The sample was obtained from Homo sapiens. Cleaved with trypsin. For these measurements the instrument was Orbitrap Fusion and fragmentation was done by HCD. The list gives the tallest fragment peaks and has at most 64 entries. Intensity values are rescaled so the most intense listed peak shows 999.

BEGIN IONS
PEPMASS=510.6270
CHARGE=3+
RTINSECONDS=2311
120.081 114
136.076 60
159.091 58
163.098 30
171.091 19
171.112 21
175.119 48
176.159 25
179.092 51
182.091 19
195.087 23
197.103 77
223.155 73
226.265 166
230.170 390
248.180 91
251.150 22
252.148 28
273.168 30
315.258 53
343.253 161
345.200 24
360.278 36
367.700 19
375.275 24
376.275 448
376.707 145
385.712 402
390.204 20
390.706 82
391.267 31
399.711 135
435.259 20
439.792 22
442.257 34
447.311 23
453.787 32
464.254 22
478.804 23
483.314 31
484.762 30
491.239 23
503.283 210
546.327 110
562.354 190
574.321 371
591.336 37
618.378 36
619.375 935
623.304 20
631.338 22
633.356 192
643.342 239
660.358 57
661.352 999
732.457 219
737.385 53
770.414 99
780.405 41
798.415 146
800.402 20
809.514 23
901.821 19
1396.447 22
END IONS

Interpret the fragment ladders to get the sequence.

With a charge of 3+, the precursor at m/z 510.6270 amounts to 1528.859 Da as a neutral molecule.

y-ion ladder, read starting at the C-terminus, from H2O plus a proton (19.018):
y1 376.275: +357.257 = K(+229.16)
y2 562.354: +186.079 = W
y3 619.375: +57.021 = G
y4 732.457: +113.082 = L/I
From the final y ion to the full peptide (MH+): 797.41 = a gap, left open

We read the b series from the N-terminus, starting from a proton (1.007):
b1 343.253: +342.246 = L/I with the terminal +229.16
b2 503.283: +160.030 = C(+57.02)
b3 574.321: +71.038 = A
b4 661.352: +87.031 = S
b5 798.415: +137.063 = H

With a calculated mass of 1528.859 Da, (+229.16)-IC(+57.02)ASHIGWK(+229.16) is the matched peptide. The steps do not tell L from I, so the letters chosen there are not shown by the ladders.

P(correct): 0.99
What each peak is: 376.275 y1; 562.354 y2; 619.375 y3; 732.457 y4; 435.259 y5^2; 343.253 b1; 503.283 b2; 574.321 b3; 661.352 b4; 798.415 b5; 399.711 b5^2; 484.762 b7^2; 273.168 y2-NH3^2; 643.342 b4-H2O; 780.405 b5-H2O; 390.706 b5-H2O^2; 315.258 a1; 546.327 a3; 633.356 a4; 770.414 a5; 171.112 IG internal; 223.155 HI-CO internal; 251.150 HI internal; 159.091 imm. W; 230.170 tag ion